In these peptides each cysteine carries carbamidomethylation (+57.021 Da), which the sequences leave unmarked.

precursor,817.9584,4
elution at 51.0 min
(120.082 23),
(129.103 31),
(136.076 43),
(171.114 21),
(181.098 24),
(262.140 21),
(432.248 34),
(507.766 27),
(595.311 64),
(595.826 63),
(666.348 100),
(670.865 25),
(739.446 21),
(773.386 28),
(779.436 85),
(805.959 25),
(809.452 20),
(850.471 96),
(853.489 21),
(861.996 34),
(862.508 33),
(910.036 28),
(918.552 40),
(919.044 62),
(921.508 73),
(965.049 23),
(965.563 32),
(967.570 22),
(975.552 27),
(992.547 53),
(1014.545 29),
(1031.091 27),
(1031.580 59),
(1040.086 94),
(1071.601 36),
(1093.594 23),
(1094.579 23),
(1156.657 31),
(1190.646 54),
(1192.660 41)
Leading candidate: QATKDAGTIAGLNVLRIINEPTAAAIAYGLDK, confident
Monoisotopic mass: 3267.7827 Da
Matched intensity: 72%
Source protein: Heat shock cognate 71 kDa protein (HSPA8, P11142)
Measured neutral mass: 3267.804 Da
Interpreted peaks: y2 at 262.14, y4 at 432.25, y5 at 595.31, y6 at 666.35, y7 at 779.44, y8 at 850.47, y9 at 921.51, y10 at 992.55, y11 at 1093.59, y12 at 1190.65, y12(2+) at 595.83, y18(2+) at 965.05, y20(2+) at 1071.60, y22(2+) at 1156.66, b8 at 773.39, b11(2+) at 507.77, b14(2+) at 670.87, b17(2+) at 862.00, b20(2+) at 1040.09, y1-H2O at 129.10, b17-NH3(2+) at 853.49, b18-NH3(2+) at 910.04, b20-NH3(2+) at 1031.58, internal-GL at 171.11, immonium Y at 136.08

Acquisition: The sample was obtained from Homo sapiens. Protein cleavage by trypsin. Fragmentation was carried out by HCD.